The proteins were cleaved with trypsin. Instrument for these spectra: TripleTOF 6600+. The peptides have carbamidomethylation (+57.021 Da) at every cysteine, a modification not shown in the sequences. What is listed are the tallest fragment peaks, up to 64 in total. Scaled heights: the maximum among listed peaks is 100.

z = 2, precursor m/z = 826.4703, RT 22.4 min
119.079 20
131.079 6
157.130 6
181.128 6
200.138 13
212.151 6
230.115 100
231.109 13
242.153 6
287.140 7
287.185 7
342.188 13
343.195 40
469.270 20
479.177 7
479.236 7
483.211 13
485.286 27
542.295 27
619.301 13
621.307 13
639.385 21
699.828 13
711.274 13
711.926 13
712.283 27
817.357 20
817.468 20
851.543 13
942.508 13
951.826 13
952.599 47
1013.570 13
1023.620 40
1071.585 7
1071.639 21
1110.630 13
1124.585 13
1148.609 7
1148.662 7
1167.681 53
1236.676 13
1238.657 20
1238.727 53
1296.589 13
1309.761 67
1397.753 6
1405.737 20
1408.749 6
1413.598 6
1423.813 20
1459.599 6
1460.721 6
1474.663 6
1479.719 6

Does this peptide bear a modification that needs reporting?
No.

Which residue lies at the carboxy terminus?
Residue: lysine (K).

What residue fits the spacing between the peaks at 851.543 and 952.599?
A gap of 101.056 fits threonine (T), residue mass 101.048.

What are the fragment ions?
469.270 = y5 | 639.385 = y7 +GL | 851.543 = y9 +VL | 952.599 = y10 +T | 1023.620 = y11 +A | 1167.681 = y13 +GS | 1238.727 = y14 +A | 1309.761 = y15 +A | 711.926 = y16^2 +I | 230.115 = b2 +TQ | 343.195 = b3 +I | 542.295 = b6 +AAG | 1013.570 = b11 | 817.468 = precursor-18^2 | 242.153 = internal-QI

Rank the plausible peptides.
TQIAAGSATVLGLGPAPK
Reliability: 0.99

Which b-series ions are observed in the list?
b2, b3, b6 and b11.